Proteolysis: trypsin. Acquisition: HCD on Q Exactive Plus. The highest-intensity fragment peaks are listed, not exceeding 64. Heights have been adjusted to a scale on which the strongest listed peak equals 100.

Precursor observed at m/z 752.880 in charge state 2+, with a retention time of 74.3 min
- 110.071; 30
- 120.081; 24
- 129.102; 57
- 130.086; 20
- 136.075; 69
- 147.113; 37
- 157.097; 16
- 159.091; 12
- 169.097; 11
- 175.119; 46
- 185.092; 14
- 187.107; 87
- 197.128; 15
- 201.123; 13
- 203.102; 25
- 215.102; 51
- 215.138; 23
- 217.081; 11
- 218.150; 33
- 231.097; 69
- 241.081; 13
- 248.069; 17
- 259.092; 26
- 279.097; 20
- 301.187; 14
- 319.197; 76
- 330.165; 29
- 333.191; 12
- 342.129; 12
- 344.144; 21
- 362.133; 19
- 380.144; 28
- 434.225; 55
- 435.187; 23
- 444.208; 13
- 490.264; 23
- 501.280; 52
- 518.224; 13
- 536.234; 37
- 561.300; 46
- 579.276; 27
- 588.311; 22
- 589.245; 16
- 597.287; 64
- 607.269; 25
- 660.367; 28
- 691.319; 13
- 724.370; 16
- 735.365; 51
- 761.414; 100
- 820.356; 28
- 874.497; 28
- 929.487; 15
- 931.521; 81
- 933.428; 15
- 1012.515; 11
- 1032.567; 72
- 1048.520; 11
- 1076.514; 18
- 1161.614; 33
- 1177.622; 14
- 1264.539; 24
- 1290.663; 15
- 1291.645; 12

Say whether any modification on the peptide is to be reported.
No, there is none to report.

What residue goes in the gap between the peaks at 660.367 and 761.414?
The gap equals 101.047 and corresponds to threonine (T), which has a residue mass of 101.048.

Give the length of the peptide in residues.
The peptide is 14 residues long.

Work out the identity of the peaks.
  761.414 y7
  187.107 a2
  931.521 y9
  1032.567 y10
  215.102 b2
  561.300 y5
  175.119 y1
  1161.614 y11
  874.497 y8
  660.367 y6
  490.264 y4
  344.144 b3
  1290.663 y12

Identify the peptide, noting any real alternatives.
DVEETGITVASVER
Confidence: 99%
Likely co-fragmented peptide: ELSDEIEDYTHR, 2+, precursor 753.84. Ions: b3 330.165, y5 691.319, y6 820.356, y10 1264.539